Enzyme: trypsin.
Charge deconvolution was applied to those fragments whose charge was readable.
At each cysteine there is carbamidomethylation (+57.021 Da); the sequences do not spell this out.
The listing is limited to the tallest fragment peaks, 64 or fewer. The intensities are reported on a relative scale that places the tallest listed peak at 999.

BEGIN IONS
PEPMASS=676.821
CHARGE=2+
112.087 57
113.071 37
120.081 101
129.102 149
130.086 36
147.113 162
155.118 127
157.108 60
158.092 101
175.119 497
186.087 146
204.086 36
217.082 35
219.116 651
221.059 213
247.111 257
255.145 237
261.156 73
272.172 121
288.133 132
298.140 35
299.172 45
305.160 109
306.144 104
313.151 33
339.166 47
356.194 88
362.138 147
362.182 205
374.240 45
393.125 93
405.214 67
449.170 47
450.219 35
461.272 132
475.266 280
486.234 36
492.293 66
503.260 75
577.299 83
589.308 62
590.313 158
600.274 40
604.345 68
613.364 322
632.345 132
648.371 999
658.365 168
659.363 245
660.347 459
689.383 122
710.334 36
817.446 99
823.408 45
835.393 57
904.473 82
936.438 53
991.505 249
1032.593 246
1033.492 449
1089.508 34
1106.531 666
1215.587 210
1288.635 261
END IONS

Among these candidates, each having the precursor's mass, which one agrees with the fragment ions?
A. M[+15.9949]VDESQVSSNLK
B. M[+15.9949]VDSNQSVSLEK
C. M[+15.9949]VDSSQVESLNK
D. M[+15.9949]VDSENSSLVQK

Candidate C: M[+15.9949]VDSSQVESLNK. A count of matched b and y ions gives 7 for A, 7 for B, 13 for C and 8 for D.

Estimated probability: 0.99
What each peak is: y1 (147.113) | y2 (261.156) | y3 (374.240) | y4 (461.272) | y5 (590.313) | y6 (689.383) | y7 (817.446) | y8 (904.473) | y9 (991.505) | y10 (1106.531) | b2 (247.111) | b3 (362.138) | b4 (449.170) | y1-18 (129.102) | y1-17 (130.086) | y10-17 (1089.508) | b3-64 (298.140) | a2 (219.116)